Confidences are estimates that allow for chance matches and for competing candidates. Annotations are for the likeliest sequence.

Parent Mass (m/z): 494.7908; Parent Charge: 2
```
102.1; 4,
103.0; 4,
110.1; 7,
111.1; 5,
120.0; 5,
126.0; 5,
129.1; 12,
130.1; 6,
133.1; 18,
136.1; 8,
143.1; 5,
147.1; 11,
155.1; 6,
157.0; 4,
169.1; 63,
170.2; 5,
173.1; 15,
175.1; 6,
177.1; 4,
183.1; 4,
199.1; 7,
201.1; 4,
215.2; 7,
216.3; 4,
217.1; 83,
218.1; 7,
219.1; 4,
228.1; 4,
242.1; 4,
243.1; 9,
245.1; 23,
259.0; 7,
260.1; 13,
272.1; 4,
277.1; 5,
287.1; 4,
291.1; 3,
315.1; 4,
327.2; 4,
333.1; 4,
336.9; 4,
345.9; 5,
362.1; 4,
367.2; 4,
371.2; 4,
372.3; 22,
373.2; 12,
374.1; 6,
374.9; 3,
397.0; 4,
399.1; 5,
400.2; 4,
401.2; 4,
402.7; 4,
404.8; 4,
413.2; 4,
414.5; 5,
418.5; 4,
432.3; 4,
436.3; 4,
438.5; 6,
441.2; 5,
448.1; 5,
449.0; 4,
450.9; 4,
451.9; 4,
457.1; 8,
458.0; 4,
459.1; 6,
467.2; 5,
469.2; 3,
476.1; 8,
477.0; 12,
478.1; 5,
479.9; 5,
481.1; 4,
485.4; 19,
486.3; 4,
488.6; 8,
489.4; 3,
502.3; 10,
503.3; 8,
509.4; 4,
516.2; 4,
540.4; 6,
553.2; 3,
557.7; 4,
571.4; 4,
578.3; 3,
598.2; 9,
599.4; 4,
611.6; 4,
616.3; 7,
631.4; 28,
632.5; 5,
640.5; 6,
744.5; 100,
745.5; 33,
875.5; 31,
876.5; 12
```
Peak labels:
y1	147.1
y2	260.1
y3	373.2
y4	502.3
y5	631.4
y6	744.5
y7	875.5
b2	245.1
b5	616.3
y1-H2O	129.1
y2-H2O	242.1
b4-H2O	469.2
b5-H2O	598.2
a2	217.1
b5-H2O M+1	599.4
y5 M+1	632.5
y6 M+1	745.5
y7 M+1	876.5
First choice: LMIEEILK (prob. 99%)
PTMs: none | Monoisotopic mass: 987.5675 Da | Explained intensity: 44% | Bonds covered: 7 of 7 | From protein: UDP-glucose 4-epimerase (Ccel_0367, B8I5T5) | Position in protein: 153-160 | Precursor neutral mass: 987.567 Da

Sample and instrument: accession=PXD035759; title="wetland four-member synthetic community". A four-species synthetic wetland community (cellulolytic fermenter, sulfate reducer, hydrogenotrophic and acetoclastic methanogens) was grown on cellulose for 7 days, with or without daily sulfate addition, to study cross-feeding and the response to sulfate intrusion. The sample: organism: Ruminiclostridium cellulolyticum + Desulfovibrio vulgaris + Methanospirillum hungatei + Methanosaeta concilii; strain: H10 + Hildenborough + JF-1 + GP6; material: cells (quad-culture cell pellet); medium: modified VM medium with 10 g/L cellulose. Proteolysis: trypsin. Setup: LTQ Orbitrap Elite, HCD. MS2 resolution: low (0.5 m/z tolerance).